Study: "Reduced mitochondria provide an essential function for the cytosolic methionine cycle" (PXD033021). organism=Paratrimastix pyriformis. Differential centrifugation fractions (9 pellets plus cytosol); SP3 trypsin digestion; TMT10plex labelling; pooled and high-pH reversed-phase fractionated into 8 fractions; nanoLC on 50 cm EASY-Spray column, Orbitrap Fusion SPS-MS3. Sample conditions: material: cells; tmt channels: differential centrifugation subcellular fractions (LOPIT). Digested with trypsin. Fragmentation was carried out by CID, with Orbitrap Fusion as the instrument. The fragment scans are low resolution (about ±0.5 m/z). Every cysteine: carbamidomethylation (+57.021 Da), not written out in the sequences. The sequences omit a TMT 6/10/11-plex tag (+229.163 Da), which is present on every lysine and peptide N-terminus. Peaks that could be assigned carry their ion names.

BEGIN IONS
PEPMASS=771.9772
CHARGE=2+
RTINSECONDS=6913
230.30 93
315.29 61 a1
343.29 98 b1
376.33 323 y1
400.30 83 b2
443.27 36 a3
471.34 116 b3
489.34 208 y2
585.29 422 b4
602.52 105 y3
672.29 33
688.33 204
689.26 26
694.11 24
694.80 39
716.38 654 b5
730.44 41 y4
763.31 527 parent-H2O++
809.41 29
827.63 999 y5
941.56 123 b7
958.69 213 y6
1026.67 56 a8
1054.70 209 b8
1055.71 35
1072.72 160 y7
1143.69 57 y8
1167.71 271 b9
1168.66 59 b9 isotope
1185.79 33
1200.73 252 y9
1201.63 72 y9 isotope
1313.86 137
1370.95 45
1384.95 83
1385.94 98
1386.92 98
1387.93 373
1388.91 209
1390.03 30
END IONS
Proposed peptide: LGANMPQLLK
How sure: 99%
Alternatives: none
Modified residues: only the fixed ones | Molecular formula: C64[13C]8H125N15[15N]2O17S | Explained intensity: 76% | Bond coverage: 9 of 9 | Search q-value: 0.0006 | Termini: one end was not made by the enzyme